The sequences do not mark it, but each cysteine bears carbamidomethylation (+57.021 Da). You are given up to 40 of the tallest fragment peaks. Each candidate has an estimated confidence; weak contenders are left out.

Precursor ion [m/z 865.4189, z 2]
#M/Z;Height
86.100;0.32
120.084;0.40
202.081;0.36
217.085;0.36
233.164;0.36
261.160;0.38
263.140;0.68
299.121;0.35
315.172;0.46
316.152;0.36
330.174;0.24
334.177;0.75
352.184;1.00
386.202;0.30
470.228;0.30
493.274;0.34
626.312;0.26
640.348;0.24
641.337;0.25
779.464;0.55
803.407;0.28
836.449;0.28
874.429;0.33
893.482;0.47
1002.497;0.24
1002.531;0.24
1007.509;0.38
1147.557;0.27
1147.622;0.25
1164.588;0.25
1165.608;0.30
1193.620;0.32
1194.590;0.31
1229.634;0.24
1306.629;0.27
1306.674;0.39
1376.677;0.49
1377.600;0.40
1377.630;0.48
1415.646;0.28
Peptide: NSLADNIQAYFFQAK - 99%
Modifications: none
Precursor error: -13.8 ppm
Bonds covered: 9 of 14
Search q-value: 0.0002
Neutral mass: 1728.823 Da
Annotation: b2 202.08; b3 315.17; b4 386.20; y4 493.27; y5 640.35; y6 803.41; y7 874.43; y8 1002.50; y10 1229.63

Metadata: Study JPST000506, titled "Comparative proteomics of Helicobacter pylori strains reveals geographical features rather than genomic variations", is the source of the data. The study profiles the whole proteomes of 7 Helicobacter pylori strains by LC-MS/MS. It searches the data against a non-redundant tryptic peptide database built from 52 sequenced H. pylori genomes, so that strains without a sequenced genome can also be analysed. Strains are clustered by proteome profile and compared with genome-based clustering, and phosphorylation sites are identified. Sample conditions: organism: Helicobacter pylori. For digestion, trypsin was used.